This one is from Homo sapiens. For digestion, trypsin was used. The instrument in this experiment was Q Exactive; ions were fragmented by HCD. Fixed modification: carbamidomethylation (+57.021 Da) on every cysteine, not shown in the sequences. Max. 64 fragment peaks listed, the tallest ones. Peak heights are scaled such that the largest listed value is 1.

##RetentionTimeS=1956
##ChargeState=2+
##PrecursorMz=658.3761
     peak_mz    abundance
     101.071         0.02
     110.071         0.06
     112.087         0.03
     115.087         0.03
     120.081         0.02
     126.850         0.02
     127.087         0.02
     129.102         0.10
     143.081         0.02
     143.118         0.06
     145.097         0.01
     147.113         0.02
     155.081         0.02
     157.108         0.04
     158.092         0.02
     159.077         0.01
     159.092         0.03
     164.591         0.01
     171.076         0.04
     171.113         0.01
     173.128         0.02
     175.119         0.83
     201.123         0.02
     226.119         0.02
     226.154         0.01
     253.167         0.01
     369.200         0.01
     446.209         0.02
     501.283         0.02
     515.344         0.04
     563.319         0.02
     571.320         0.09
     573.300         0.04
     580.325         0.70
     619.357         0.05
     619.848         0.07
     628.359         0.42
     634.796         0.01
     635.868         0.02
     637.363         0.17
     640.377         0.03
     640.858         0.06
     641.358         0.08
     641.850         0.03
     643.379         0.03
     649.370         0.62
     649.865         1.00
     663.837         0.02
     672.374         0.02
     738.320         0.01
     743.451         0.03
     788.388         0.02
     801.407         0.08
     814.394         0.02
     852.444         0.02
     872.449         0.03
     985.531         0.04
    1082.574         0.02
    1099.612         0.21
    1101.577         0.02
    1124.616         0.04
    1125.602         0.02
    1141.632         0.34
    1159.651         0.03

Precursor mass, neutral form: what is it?
1314.738 Da, where the mass equals 2 times (m/z − 1.00728).

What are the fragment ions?
175.119 -> y1 +R | 515.344 -> y4 +ALR | 743.451 -> y6 +VE | 1159.651 -> y10 | 580.325 -> y10^2 | 573.300 -> b5 | 672.374 -> b6 +V | 801.407 -> b7 +E | 872.449 -> b8 +A | 985.531 -> b9 +L | 1141.632 -> b10 +R | 571.320 -> b10^2 | 157.108 -> y1-H2O | 158.092 -> y1-NH3 | 253.167 -> b2-NH3 | 1124.616 -> b10-NH3 | 649.370 -> precursor-H2O^2 | 649.865 -> precursor-NH3^2 | 173.128 -> int(LS-CO) | 201.123 -> int(LS) | 112.087 -> imm R-NH3

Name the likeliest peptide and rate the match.
- RLSSEVEALRR (0.99)